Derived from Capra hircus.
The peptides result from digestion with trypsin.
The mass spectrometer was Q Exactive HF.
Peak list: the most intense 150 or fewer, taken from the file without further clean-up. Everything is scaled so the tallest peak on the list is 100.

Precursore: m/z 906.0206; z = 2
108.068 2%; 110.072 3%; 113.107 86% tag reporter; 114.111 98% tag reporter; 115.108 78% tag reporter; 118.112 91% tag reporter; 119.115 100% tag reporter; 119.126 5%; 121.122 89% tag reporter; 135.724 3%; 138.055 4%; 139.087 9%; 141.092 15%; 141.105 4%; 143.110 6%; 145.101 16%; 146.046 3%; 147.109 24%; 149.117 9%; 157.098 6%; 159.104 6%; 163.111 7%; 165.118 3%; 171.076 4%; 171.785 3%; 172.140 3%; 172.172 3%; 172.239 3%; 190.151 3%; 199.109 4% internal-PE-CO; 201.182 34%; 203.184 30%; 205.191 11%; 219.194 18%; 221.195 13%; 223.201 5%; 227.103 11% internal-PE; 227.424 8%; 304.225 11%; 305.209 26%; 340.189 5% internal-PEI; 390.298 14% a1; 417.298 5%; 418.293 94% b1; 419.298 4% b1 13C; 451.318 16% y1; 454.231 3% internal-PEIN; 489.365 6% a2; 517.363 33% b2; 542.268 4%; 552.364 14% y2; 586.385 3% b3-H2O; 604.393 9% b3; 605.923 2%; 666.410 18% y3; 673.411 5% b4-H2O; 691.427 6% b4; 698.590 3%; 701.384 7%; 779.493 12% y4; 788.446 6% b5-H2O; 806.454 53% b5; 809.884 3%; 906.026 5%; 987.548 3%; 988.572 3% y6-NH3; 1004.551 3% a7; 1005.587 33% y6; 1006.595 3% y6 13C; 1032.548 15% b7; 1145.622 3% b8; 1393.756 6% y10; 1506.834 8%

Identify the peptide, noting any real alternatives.
[iTRAQ8plex]-LVSSDPEINTK[iTRAQ8plex], near certain

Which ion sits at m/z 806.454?
The peak at m/z 806.454 is the ion b5, which here means the first 5 residues (LVSSD), charge 1+.

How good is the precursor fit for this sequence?
Theory gives m/z 906.0222; the error is then -1.7 ppm.